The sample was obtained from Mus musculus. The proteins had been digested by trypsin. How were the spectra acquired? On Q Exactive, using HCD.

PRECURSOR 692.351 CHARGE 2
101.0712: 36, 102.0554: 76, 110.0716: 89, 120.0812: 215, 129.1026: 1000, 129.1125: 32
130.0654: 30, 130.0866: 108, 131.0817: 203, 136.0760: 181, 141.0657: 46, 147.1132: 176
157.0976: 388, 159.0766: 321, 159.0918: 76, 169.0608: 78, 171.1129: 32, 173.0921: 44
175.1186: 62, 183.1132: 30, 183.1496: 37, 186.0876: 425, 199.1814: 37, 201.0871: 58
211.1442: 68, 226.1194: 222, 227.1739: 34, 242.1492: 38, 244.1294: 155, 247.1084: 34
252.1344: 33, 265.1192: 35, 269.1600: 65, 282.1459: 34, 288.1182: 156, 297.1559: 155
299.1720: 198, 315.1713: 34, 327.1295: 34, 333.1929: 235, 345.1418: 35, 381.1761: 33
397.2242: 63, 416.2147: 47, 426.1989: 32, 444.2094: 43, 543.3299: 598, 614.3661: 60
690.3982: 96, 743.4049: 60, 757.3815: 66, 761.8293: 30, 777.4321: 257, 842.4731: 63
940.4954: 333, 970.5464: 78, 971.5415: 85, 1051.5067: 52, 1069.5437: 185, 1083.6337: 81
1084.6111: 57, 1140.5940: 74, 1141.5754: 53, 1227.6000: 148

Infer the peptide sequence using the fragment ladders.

Precursor (2+) at m/z 692.351: neutral mass 1382.687 Da.

y series read C-terminus first; origin at water plus a proton (19.018):
y1 147.1132: +128.0954 = K
y2 333.1929: +186.0797 = W
y4 543.3299: +210.1370 = a gap (could be L/I + P, in either order)
y5 690.3982: +147.0683 = F
y6 777.4321: +87.0339 = S
y7 940.4954: +163.0633 = Y
y8 1069.5437: +129.0483 = E
y10 1227.6000: +158.0563 = a gap (could be A + S, or G + T, in either order)
What remains between the final y ion and the whole peptide (MH+)? 156.09 = a gap (could be R, or G + V, in either order)

b series, N-terminal end first, starting from the mass of a proton (1.007):
b? 157.0976: +156.0903 = a gap (could be R, or G + V, in either order)
b? 244.1294: +87.0318 = S
b? 315.1713: +71.0419 = A
b? 444.2094: +129.0381 = E
b? 1051.5067: +607.2973 = an unassigned stretch
Gap from the last b ion to MH+ - H2O: 314.18 = a gap (could be K + W, in either order)

Partial sequence: [gap 156.0903]SAEYSF[gap 210.1370]WK.

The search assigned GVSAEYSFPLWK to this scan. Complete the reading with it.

- GV: calculated 156.090, observed 156.0903
- PL: calculated 210.137, observed 210.1370
Calculated mass 1382.687 Da; observed 1382.687 Da.

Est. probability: 0.99
Peak annotations:
| m/z | ion |
|---|---|
| 102.0554 | imm(E) |
| 120.0812 | imm(F) |
| 129.1026 | a2 |
| 130.0866 | y1-NH3 |
| 131.0817 | int. SA-CO |
| 136.0760 | imm(Y) |
| 141.0657 | int. SA-H2O |
| 147.1132 | y1 |
| 157.0976 | b2 |
| 159.0766 | int. SA |
| 159.0918 | imm(W) |
| 173.0921 | int. AE-CO |
| 183.1496 | int. PL-CO |
| 201.0871 | int. AE |
| 211.1442 | int. PL |
| 226.1194 | b3-H2O |
| 244.1294 | b3 |
| 288.1182 | int. SAE |
| 297.1559 | b4-H2O |
| 315.1713 | b4 |
| 333.1929 | y2 |
| 397.2242 | int. PLW |
| 416.2147 | a5 |
| 426.1989 | b5-H2O |
| 444.2094 | b5 |
| 543.3299 | y4 |
| 690.3982 | y5 |
| 777.4321 | y6 |
| 940.4954 | y7 |
| 1051.5067 | b10 |
| 1069.5437 | y8 |
| 1227.6000 | y10 |